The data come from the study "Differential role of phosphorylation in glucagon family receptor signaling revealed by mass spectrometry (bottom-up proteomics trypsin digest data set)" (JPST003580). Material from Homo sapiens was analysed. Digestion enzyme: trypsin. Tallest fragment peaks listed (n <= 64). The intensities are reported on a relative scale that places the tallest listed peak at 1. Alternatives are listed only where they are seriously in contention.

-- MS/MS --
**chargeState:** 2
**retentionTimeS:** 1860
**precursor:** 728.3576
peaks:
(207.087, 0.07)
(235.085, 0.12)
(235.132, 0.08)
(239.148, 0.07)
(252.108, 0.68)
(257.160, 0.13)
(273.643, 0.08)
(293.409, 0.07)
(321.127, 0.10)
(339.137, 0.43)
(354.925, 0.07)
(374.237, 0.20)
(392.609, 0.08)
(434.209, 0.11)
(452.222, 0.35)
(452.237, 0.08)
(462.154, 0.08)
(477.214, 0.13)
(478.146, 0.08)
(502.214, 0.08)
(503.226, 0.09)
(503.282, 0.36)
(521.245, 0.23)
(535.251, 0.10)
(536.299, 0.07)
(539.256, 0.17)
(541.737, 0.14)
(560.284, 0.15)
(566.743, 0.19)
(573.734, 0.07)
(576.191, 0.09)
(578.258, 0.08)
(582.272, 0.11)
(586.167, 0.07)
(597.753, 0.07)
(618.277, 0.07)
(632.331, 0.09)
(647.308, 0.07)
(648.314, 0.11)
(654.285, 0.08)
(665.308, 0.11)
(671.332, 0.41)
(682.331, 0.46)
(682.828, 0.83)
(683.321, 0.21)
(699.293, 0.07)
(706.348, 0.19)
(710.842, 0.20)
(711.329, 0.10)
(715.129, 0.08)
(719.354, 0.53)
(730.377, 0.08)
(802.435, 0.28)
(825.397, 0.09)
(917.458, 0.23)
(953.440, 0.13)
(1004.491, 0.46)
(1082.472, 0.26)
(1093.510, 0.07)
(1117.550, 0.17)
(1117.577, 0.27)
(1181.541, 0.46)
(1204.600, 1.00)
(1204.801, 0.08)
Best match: [+57.0215]-GHSLSDGLEEVQK
Estimated probability: 70%
Also possible: GH[+57.0215]SLSDGLEEVQK (confidence 15%)
Protein match: Metaxin-2 (MTX2, O75431); Protein's organism: Homo sapiens; Observed mass: 1454.701 Da
Explained peaks for the first candidate: 374.24 = y3 | 503.28 = y4 | 632.33 = y5 | 802.44 = y7 | 917.46 = y8 | 1004.49 = y9 | 1117.58 = y10 | 1204.60 = y11 | 671.33 = y12(2+) | 252.11 = b2 | 339.14 = b3 | 452.22 = b4 | 539.26 = b5 | 654.29 = b6 | 953.44 = b9 | 477.21 = b9(2+) | 1082.47 = b10 | 541.74 = b10(2+) | 1181.54 = b11 | 257.16 = y2-18 | 321.13 = b3-18 | 434.21 = b4-18 | 521.25 = b5-18 | 582.27 = b11-18(2+) | 719.35 = parent-18(2+)